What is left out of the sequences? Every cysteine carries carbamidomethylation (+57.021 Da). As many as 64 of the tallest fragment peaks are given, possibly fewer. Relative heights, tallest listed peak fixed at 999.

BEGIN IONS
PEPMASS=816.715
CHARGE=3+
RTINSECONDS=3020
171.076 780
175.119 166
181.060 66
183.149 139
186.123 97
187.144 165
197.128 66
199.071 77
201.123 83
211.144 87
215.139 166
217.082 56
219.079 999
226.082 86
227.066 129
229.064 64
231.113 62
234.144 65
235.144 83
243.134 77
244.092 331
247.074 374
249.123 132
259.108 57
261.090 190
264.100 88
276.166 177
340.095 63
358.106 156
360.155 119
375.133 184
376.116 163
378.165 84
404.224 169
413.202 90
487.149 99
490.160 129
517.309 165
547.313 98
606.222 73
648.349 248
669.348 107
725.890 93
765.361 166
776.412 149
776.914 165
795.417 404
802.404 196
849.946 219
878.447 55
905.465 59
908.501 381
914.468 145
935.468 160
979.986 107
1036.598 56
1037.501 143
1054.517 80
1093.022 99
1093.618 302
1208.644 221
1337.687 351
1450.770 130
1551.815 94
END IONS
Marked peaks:
175.119 y1
276.166 y2
404.224 y3
517.309 y4
648.349 y5
795.417 y6
908.501 y7
1036.598 y8
1093.618 y9
547.313 y9++
1208.644 y10
1337.687 y11
669.348 y11++
1450.770 y12
725.890 y12++
1551.815 y13
776.412 y13++
849.946 y14++
914.468 y15++
979.986 y16++
1037.501 y17++
247.074 b2
375.133 b3
490.160 b4
905.465 y15-H2O++
1093.022 y18-NH3++
229.064 b2-H2O
358.106 b3-NH3
219.079 a2
186.123 internal GK
187.144 internal TI-CO
197.128 internal TI-H2O
215.139 internal TI
231.113 internal FT-H2O
243.134 internal IE
244.092 internal QD
249.123 internal FT
261.090 internal ME
360.155 internal EFT-H2O
376.116 internal DME
378.165 internal EFT
776.914 y13++ iso1
Best hit: DMQDMEFTIEDGKLFMLQTR (near certain, 99%)
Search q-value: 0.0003

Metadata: Digest: trypsin. Acquisition: HCD on Q Exactive.